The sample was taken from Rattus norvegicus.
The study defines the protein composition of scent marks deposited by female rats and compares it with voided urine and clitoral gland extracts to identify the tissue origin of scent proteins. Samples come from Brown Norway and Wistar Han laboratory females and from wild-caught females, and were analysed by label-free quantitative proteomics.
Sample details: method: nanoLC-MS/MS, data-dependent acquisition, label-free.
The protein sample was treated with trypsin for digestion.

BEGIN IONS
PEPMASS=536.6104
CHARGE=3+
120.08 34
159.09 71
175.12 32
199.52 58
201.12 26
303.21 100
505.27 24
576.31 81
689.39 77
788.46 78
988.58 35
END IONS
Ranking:
1) NGDWFSIVLASDKR: near certain
Modifications: none
Molecular formula: C72H110N20O22
Error: -0.6 ppm
Bonds covered: 7 of 13
Taxon: Rattus norvegicus
Precursor neutral mass: 1606.809 Da
Specificity: one end was not made by the enzyme
Order not shown by the fragments: N1-F5, S6-I7, S11-D12
Marked peaks: 120.08 = F immonium | 159.09 = W immonium | 175.12 = y1 | 201.12 = int(SI) | 303.21 = y2 | 505.27 = y4 | 576.31 = y5 | 689.39 = y6 | 788.46 = y7 | 988.58 = y9